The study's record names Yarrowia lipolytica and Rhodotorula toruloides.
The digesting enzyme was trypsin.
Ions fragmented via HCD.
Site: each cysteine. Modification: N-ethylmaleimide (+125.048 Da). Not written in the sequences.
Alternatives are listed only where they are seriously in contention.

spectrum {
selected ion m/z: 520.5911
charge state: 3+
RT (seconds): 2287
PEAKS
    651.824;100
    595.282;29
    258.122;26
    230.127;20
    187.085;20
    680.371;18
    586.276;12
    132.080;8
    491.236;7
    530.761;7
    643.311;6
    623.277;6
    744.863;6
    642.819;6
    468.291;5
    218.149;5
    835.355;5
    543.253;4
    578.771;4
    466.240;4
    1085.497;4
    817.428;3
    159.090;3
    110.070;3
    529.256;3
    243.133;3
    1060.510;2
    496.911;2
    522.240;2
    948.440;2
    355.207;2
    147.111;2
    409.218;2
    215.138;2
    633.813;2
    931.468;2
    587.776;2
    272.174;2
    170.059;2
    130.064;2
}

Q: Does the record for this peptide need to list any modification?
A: No, nothing to report.

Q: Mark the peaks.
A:
y1 +K: 147.111
y2 +A: 218.149
y3 +H: 355.207
y4 +L: 468.291
y6 +PD: 680.371
y7 +H: 817.428
y7^2: 409.218
y8 +N: 931.468
y8^2: 466.240
y9 +E: 1060.510
y9^2: 530.761
y10^2 +E: 595.282
y11^2 +L: 651.824
y12^2 +W: 744.863
y12^3: 496.911
b2 +AW: 258.122
y10-18^2: 586.276
y11-18^2: 642.819
y11-17^2: 643.311
a2: 230.127
int(LE-28): 215.138
int(LE): 243.133
imm. H: 110.070
imm. W: 159.090

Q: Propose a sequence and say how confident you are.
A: {"AWLEENHPDLHAK": "99%"}